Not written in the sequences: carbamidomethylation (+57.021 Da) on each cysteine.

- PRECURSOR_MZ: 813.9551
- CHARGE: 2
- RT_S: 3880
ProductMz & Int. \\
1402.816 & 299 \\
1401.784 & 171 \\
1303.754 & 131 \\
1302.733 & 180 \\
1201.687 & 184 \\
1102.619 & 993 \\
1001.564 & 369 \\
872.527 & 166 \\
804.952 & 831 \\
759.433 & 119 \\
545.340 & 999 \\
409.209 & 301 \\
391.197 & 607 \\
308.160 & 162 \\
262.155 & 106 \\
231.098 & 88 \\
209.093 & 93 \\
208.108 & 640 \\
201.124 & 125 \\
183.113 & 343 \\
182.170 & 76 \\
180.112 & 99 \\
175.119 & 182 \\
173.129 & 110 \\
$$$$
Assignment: QPVTVTELVDSGILR
Estimated confidence: secure
Calculated mass: 1625.8988 Da
Bonds covered: 9 of 14
Organism: Homo sapiens
Neutral mass: 1625.896 Da
Identified fragments: 173.129 [VT-CO internal], 175.119 [y1], 183.113 [VT-H2O internal], 201.124 [VT internal], 208.108 [b2-H2O], 209.093 [b2-NH3], 231.098 [TE internal], 308.160 [b3-NH3], 409.209 [b4-NH3], 545.340 [y5], 759.433 [y7], 804.952 [parent-H2O^2+], 872.527 [y8], 1001.564 [y9], 1102.619 [y10], 1201.687 [y11], 1302.733 [y12], 1401.784 [y13]

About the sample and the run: The sample analysed here came from Homo sapiens. Sample conditions: material: skin, hip. The protease here was trypsin. Mass spectrometer: LTQ Orbitrap Velos.